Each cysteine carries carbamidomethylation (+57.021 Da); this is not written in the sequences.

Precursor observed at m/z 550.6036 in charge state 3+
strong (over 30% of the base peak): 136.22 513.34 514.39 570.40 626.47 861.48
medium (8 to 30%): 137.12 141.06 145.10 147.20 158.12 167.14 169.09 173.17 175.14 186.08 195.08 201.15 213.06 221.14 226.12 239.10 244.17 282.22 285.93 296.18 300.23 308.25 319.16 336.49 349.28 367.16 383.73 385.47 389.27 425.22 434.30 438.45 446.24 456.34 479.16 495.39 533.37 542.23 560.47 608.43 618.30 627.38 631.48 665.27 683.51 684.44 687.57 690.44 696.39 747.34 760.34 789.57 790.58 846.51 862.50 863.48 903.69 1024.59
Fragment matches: no assignments
Likeliest peptide: no peptide assigned
Measured neutral mass: 1648.789 Da

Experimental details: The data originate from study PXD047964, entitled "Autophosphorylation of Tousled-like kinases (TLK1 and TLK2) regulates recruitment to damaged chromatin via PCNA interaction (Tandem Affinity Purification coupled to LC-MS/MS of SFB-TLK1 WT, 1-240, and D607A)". The biological source of the sample is Homo sapiens. Sample details: strain: HEK293T; material: cells; treatment: tandem affinity purification with SFB-TLK1 bait; extract: streptavidin and S-protein affinity purified complexes. Enzyme used for proteolysis: trypsin. Acquisition was done on Orbitrap Fusion Lumos. Fragment masses are of low resolution, good to about 0.5 m/z.